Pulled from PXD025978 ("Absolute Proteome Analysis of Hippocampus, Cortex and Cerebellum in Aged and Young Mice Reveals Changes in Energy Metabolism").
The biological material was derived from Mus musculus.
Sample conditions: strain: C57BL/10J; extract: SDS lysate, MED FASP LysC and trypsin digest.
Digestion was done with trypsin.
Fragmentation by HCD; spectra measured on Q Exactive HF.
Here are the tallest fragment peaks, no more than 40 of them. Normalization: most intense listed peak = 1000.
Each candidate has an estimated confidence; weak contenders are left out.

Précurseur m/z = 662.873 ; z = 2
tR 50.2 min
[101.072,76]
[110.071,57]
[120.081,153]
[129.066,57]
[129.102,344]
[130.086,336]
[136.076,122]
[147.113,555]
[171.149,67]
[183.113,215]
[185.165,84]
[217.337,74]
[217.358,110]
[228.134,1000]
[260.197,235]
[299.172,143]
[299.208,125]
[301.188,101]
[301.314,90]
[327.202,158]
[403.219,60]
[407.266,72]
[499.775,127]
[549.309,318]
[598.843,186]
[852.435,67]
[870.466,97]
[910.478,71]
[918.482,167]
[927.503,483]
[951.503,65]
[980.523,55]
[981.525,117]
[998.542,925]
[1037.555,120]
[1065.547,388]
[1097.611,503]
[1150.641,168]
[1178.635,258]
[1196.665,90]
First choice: GAVVAGSRGYFLK
Confidence: 99%
Also possible: n/a
Elemental formula: C61H97N17O16 | Share of listed intensity explained: 83% | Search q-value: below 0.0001 | Protein: Serine--tRNA ligase, cytoplasmic (Sars1, P26638) | Position in protein: 185-197 | Species: Mus musculus | Precursor neutral mass: 1323.731 Da
Assigned peaks:
[101.072,76] "a2"
[110.071,57] "?"
[120.081,153] "imm. F"
[129.066,57] "b2"
[129.102,344] "y1-H2O"
[130.086,336] "y1-NH3"
[136.076,122] "imm. Y"
[147.113,555] "y1"
[171.149,67] "?"
[183.113,215] "?"
[185.165,84] "?"
[217.337,74] "?"
[217.358,110] "?"
[228.134,1000] "b3"
[260.197,235] "y2"
[299.172,143] "?"
[299.208,125] "a4"
[301.188,101] "?"
[301.314,90] "?"
[327.202,158] "b4"
[403.219,60] "?"
[407.266,72] "y3"
[499.775,127] "y9²⁺"
[549.309,318] "y10²⁺"
[598.843,186] "y11²⁺"
[852.435,67] "?"
[870.466,97] "?"
[910.478,71] "y8-NH3"
[918.482,167] "b10"
[927.503,483] "y8"
[951.503,65] "?"
[980.523,55] "y9-H2O"
[981.525,117] "?"
[998.542,925] "y9"
[1037.555,120] "a11"
[1065.547,388] "b11"
[1097.611,503] "y10"
[1150.641,168] "a12"
[1178.635,258] "b12"
[1196.665,90] "?"